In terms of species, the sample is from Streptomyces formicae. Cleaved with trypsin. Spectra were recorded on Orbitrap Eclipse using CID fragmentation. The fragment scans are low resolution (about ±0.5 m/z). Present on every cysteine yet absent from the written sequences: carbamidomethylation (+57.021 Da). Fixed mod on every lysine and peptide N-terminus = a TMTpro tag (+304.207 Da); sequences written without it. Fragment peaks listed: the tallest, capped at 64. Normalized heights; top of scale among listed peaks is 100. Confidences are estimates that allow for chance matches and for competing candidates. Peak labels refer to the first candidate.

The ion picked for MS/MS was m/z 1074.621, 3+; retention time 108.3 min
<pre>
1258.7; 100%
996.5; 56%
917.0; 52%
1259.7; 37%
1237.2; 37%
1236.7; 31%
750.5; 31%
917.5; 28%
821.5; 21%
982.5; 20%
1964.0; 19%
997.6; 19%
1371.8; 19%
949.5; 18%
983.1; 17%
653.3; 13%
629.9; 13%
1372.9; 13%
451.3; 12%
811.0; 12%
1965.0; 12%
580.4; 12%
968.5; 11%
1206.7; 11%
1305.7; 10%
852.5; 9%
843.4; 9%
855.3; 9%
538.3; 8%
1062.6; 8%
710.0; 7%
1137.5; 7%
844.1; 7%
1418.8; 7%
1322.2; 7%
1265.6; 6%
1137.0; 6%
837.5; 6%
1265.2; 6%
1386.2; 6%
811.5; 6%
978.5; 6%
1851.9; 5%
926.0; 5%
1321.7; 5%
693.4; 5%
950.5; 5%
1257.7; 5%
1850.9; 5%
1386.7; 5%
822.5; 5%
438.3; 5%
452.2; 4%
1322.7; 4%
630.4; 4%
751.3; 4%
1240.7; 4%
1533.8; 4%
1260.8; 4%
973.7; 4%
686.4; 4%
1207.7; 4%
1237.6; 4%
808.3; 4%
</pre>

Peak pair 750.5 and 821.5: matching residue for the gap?
Here the gap is 71.0, a match for alanine (A) with its residue mass of 71.0.

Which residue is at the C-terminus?
Lysine, i.e. K.

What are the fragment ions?
451.3 (y1 +K), 580.4 (y2 +E), 693.4 (y3 +L), 750.5 (y4 +G), 821.5 (y5 +A), 949.5 (y6 +Q), 1062.6 (y7 +L), 1258.7 (y9 +PV), 629.9 (y9(2+)), 1371.8 (y10 +L), 686.4 (y10(2+)), 996.5 (b7), 1206.7 (b9 +PI), 1305.7 (b10 +V), 653.3 (b10(2+)), 1418.8 (b11 +L), 1533.8 (b12 +D), 811.0 (b13(2+) +S), 1850.9 (b15 +TE), 926.0 (b15(2+)), 1964.0 (b16 +L), 982.5 (b16(2+)), 1137.0 (b19(2+) +PVL), 1237.2 (b21(2+) +QA), 1265.2 (b22(2+) +G), 1321.7 (b23(2+) +L), 1240.7 (y9-H2O), 978.5 (b7-H2O), 852.5 (b14-H2O(2+)), 917.0 (b15-H2O(2+)), 973.7 (b16-H2O(2+)), 968.5 (a7), 751.3 (y4 13C), 822.5 (y5 13C), 950.5 (y6 13C), 997.6 (b7 13C), 1207.7 (b9 13C), 1259.7 (y9 13C), 1372.9 (y10 13C), 1851.9 (b15 13C), 1965.0 (b16 13C)

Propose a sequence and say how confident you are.
1. FATASTLPIVLDSTELPVLQAGLEK, 0.99

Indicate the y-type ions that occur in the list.
y1, y2, y3, y4, y5, y6, y7, y9 and y10.